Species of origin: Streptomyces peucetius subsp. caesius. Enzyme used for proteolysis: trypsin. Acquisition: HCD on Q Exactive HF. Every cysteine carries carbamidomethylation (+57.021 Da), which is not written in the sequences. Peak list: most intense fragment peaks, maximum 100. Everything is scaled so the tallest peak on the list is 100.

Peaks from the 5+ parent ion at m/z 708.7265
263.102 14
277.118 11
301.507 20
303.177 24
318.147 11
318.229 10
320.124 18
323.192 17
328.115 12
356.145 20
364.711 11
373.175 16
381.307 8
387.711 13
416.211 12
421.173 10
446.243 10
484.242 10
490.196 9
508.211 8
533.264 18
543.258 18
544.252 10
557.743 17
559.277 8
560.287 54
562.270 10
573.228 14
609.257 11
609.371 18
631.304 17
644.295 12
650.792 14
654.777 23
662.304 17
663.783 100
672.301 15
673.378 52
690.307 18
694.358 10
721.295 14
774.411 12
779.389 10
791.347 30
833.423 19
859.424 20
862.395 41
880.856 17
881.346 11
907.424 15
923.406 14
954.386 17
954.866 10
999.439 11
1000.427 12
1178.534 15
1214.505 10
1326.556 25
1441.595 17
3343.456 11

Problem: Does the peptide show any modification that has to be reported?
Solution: Yes, the peptide has oxidation on M2.

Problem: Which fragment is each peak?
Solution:
y2 303.177
y4 533.264
y5 662.304
y6 791.347
y7 862.395
y8 999.439
y9(2+) 557.743
y11 1326.556
y11(2+) 663.783
y12 1441.595
y12(2+) 721.295
y15(2+) 880.856
y16(2+) 954.386
b4 446.243
b5 560.287
b6 673.378
b7 774.411
b7(2+) 387.711
y5-H2O 644.295
y11-H2O(2+) 654.777
b5-NH3 543.258
b6-CH4SO 609.371
b12-NH3(2+) 694.358
int. DF 263.102
int. FE 277.118
int. M(+15.99)GI 318.147
int. FGD 320.124
int. DPD 328.115
int. PEE 356.145
int. PEEK 484.242
int. PEEKF 631.304

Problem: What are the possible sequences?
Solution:
* KM(+15.99)GINLTPEEKFEVFGDFDPDDHAEETEQR - 99%

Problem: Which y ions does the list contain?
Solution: y2, y4, y5, y6, y7, y8, y9, y11, y12, y15 and y16.

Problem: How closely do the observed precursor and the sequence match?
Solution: The computed m/z is 708.7240; the error is therefore +3.6 ppm.

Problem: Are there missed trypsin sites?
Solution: Yes, 2: after K1 and K11.